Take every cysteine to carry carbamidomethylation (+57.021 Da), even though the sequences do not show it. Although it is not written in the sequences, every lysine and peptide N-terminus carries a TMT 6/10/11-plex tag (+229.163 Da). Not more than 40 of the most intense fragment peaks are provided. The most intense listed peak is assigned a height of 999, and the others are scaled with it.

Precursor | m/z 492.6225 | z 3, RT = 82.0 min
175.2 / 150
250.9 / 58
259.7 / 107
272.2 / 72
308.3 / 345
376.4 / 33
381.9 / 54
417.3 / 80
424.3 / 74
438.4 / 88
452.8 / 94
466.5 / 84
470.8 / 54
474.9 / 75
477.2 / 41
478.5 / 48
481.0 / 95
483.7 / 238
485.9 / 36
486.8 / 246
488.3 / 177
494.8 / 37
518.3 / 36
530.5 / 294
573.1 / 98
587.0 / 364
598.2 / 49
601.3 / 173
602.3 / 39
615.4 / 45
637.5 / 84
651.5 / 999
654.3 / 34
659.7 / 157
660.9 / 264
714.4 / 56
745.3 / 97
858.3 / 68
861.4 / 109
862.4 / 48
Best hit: NRDFLLALER 0.99
PTMs: only the fixed ones
Calculated mass: 1474.8459 Da
Cleavages seen: 8 of 9
Species: Mus musculus
Observed mass: 1474.846 Da
Peaks accounted for: y1 (175.2), b2^2 (250.9), b3^2 (308.3), b4^2 (381.9), y3 (417.3), b5^2 (438.4), b6-H2O^2 (485.9), p-H2O^3 (486.8), y4 (488.3), b6^2 (494.8), b7^2 (530.5), b8^2 (587.0), y5 (601.3), y5 M+1 (602.3), b3 (615.4), b9^2 (651.5), y6 (714.4), b4-NH3 (745.3), y7 (861.4), y7 M+1 (862.4)

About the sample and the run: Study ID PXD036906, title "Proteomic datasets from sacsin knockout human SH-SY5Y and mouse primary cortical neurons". In terms of species, the sample is from Mus musculus. Proteins were cut into peptides with trypsin. The method of fragmentation was CID. Fragments were measured at unit resolution, so match them within 0.5 m/z.